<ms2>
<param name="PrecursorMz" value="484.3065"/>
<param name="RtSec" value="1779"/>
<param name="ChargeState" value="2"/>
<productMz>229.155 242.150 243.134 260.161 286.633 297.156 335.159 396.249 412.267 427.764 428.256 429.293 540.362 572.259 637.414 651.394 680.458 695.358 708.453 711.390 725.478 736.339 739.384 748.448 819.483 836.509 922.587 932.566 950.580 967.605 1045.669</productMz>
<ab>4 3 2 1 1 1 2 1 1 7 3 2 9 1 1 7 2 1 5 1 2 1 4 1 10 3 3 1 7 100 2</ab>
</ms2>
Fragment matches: {"260.16": "y2 +QL", "412.27": "b4", "540.36": "b5 +K", "637.41": "b6 +P", "708.45": "b7 +A", "836.51": "b8 +Q", "242.15": "y2-H2O", "243.13": "y2-NH3", "819.48": "b8-NH3", "680.46": "a7", "967.61": "parent"}
Suggested sequence: RVVGKPAQL
Match confidence: near certain
Could also be: none found
Chemical formula: C43H78N14O11
Monoisotopic mass: 966.5974 Da
Precursor error: +1.0 ppm
Matched intensity: 72%
Backbone bonds with an ion: 5 of 8
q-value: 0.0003
Species: Homo sapiens

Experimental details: The sample was taken from Homo sapiens. Sample conditions: material: primary tumor tissue (colon); clinical group: colorectal adenocarcinoma; extract: HLA class I peptides (W6/32 immunoprecipitation). The peptides were measured without protease digestion. Instrument: Orbitrap Ascend.